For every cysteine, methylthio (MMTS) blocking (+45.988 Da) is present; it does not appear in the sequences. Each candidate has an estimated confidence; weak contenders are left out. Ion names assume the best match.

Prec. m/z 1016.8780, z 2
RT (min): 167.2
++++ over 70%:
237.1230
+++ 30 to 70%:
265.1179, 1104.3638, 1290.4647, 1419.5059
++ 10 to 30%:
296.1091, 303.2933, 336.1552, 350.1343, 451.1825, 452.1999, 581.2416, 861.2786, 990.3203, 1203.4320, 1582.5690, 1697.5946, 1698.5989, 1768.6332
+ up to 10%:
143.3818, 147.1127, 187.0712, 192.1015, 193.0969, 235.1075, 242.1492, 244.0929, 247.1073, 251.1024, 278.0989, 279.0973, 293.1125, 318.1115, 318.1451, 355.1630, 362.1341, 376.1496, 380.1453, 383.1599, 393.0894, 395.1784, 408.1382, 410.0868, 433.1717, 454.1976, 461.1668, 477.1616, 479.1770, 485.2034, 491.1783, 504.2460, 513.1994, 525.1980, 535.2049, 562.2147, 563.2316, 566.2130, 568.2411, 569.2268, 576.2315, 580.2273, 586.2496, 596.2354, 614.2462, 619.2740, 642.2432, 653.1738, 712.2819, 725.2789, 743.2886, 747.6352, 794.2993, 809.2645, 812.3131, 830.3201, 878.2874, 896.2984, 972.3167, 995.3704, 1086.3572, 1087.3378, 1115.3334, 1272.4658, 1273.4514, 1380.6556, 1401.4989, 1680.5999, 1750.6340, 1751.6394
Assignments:
mz,ion
147.1127,y1
187.0712,int(AD)
235.1075,int(YA)
237.1230,a2
244.0929,int(NE)
247.1073,b2-18
251.1024,int(DY-28)
265.1179,b2
278.0989,y2-18
279.0973,int(DY)
293.1125,int(YE)
296.1091,y2
318.1115,int(MEG)
318.1451,b3-18
336.1552,b3
350.1343,int(YAD)
362.1341,int(YES-18)
380.1453,int(YES)
393.0894,int(NEC)
395.1784,y3
408.1382,int(DYE)
410.0868,int(ECM)
433.1717,b4-18
451.1825,b4
452.1999,y4
479.1770,int(ADYE)
513.1994,int(YADY)
563.2316,y5-18
581.2416,y5
586.2496,a5
596.2354,b5-18
614.2462,b5
712.2819,y6
725.2789,b6-18
743.2886,b6
812.3131,b7-18
830.3201,b7
861.2786,y7
972.3167,y8-18
990.3203,y8
1086.3572,y9-18
1087.3378,y9-17
1104.3638,y9
1203.4320,y10
1290.4647,y11
1401.4989,y12-18
1419.5059,y12
1582.5690,y13
1697.5946,y14
1698.5989,y14 iso1
1750.6340,y15-18
1751.6394,y15-18 iso1
1768.6332,y15
Possible sequences:
1. TYADYESVNECMEGVCK | 99%
Modified residues: only the fixed ones
Chemical formula: C82H125N19O31S5
Share of listed intensity explained: 88%
Protein: Enhancer of rudimentary homolog (Erh, P84089)
Organism: Mus musculus
Observed mass: 2031.741 Da
Stretches of unproven order: T1-Y2

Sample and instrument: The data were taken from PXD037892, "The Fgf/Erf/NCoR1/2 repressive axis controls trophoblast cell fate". Organism of origin: Mus musculus. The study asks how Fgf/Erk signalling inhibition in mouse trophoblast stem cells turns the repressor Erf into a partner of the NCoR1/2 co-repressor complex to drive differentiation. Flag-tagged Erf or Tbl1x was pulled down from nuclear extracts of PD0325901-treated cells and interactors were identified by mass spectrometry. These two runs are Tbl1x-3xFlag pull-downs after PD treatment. Sample details: strain: TSGFP trophoblast stem cell line; material: trophoblast stem cells; genotype: Tbl1x-3xFlag overexpression; treatment: PD0325901; dose: 3 µM; extract: anti-FLAG co-immunoprecipitation of nuclear extract, on-bead digest; method: Q Exactive HF. The digestion used trypsin. Fragmented by HCD.